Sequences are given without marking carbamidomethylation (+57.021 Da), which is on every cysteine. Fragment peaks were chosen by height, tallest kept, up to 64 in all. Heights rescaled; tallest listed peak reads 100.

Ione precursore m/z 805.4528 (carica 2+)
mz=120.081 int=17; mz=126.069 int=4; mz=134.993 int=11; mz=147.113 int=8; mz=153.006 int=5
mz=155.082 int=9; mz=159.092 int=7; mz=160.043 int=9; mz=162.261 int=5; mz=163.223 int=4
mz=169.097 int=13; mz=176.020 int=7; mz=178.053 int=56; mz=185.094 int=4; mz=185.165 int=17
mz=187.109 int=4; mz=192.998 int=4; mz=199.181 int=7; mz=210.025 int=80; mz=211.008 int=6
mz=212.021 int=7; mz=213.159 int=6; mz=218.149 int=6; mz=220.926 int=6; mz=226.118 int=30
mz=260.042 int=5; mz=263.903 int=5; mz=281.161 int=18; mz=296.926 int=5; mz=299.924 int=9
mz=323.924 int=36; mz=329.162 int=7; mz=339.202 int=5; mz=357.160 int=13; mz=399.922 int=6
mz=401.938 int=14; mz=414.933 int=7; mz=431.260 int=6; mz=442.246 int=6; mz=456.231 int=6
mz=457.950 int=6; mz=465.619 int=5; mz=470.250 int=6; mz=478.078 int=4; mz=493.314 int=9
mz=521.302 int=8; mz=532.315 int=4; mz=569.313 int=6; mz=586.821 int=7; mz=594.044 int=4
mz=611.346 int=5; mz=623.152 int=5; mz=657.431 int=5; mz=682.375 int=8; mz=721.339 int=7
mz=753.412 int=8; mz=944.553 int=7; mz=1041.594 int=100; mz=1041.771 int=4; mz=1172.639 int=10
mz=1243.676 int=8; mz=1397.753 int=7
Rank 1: VIGPAMPSAELLAAAAK
How sure: 99%
Runners-up: -
Molecular formula: C72H124N18O21S; Precursor mass error: +0.1 ppm; Matched intensity: 35%; Cleavages seen: 9 of 16; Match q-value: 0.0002
Annotation:
mz=120.081 int=17 = ?; mz=126.069 int=4 = ?; mz=134.993 int=11 = ?; mz=147.113 int=8 = y1; mz=153.006 int=5 = ?
mz=155.082 int=9 = ?; mz=159.092 int=7 = ?; mz=160.043 int=9 = ?; mz=162.261 int=5 = ?; mz=163.223 int=4 = ?
mz=169.097 int=13 = ?; mz=176.020 int=7 = ?; mz=178.053 int=56 = ?; mz=185.094 int=4 = ?; mz=185.165 int=17 = a2
mz=187.109 int=4 = ?; mz=192.998 int=4 = ?; mz=199.181 int=7 = ?; mz=210.025 int=80 = ?; mz=211.008 int=6 = ?
mz=212.021 int=7 = ?; mz=213.159 int=6 = b2; mz=218.149 int=6 = y2; mz=220.926 int=6 = ?; mz=226.118 int=30 = internal-GPA
mz=260.042 int=5 = ?; mz=263.903 int=5 = ?; mz=281.161 int=18 = ?; mz=296.926 int=5 = ?; mz=299.924 int=9 = ?
mz=323.924 int=36 = ?; mz=329.162 int=7 = ?; mz=339.202 int=5 = internal-IGPA; mz=357.160 int=13 = internal-GPAM; mz=399.922 int=6 = ?
mz=401.938 int=14 = ?; mz=414.933 int=7 = ?; mz=431.260 int=6 = y5; mz=442.246 int=6 = ?; mz=456.231 int=6 = ?
mz=457.950 int=6 = ?; mz=465.619 int=5 = ?; mz=470.250 int=6 = ?; mz=478.078 int=4 = ?; mz=493.314 int=9 = ?
mz=521.302 int=8 = y11 2+; mz=532.315 int=4 = ?; mz=569.313 int=6 = b6; mz=586.821 int=7 = y12 2+; mz=594.044 int=4 = ?
mz=611.346 int=5 = ?; mz=623.152 int=5 = ?; mz=657.431 int=5 = y7; mz=682.375 int=8 = ?; mz=721.339 int=7 = ?
mz=753.412 int=8 = ?; mz=944.553 int=7 = y10; mz=1041.594 int=100 = y11; mz=1041.771 int=4 = ?; mz=1172.639 int=10 = y12
mz=1243.676 int=8 = y13; mz=1397.753 int=7 = y15

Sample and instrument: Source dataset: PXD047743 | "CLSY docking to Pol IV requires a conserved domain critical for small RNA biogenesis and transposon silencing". This one is from Arabidopsis thaliana. Recorded for this sample: material: flowers, immunoprecipitated. The digesting enzyme was trypsin. The instrument in this experiment was Q Exactive.